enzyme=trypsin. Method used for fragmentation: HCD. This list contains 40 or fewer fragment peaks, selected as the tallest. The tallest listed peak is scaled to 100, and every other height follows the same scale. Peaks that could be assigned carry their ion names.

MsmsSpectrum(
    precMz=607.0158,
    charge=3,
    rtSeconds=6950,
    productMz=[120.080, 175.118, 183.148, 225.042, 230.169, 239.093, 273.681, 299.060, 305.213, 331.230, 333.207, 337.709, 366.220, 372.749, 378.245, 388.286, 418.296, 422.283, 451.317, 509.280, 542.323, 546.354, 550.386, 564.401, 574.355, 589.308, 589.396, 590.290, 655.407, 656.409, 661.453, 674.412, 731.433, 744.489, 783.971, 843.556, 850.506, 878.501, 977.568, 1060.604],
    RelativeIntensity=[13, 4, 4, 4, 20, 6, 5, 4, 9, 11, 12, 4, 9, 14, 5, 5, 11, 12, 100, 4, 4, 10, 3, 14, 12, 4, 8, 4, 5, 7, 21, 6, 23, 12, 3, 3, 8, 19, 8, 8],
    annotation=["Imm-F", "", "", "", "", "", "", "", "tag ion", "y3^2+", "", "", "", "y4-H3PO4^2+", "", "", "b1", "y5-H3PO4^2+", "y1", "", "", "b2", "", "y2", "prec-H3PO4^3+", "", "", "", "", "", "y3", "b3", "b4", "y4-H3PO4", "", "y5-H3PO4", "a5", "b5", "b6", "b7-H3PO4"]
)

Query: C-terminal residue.
K, lysine.

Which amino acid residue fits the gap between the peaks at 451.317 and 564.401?
Subtraction gives 113.084, which matches the residue mass of leucine or isoleucine (L/I) (113.084).

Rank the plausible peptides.
[TMTpro]-LQQGFVT[Phospho]PLK[TMTpro]
Certainty: very high